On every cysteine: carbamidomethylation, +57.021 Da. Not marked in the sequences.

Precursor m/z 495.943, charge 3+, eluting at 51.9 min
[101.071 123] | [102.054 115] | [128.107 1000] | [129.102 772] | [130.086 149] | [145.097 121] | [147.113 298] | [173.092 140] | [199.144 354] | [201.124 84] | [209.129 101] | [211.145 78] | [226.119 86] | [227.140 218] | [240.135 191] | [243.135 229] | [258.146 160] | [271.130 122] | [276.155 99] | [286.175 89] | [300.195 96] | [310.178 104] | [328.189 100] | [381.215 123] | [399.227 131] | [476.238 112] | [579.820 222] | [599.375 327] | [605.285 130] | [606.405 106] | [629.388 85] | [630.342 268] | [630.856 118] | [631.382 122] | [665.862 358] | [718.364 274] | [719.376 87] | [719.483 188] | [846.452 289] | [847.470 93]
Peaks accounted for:
mz,ion
147.11,y1 +K
276.16,y2 +E
476.24,y4 +EA
605.29,y5 +E
718.36,y6 +L
846.45,y7 +K
579.82,y10++ +ALQ
630.34,y11++ +T
665.86,y12++ +A
227.14,b2 +[Acetyl]-LA
328.19,b3 +T
399.23,b4 +A
129.10,y1-H2O
130.09,y1-NH3
258.15,y2-H2O
209.13,b2-H2O
310.18,b3-H2O
381.22,b4-H2O
128.11,a1
199.14,a2
300.20,a3
145.10,internal AT-CO
173.09,internal AT
243.14,internal LE
286.18,internal TAL
101.07,Q immonium
102.05,E immonium
Potential peptides: {"[Acetyl]-LATALQKLEEAEK": 0.99}
Elemental formula: C65H112N16O23
Calculated monoisotopic mass: 1484.8086 Da

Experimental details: Taxonomy: Homo sapiens. Proteins were proteolysed with trypsin. Precursors were fragmented using HCD.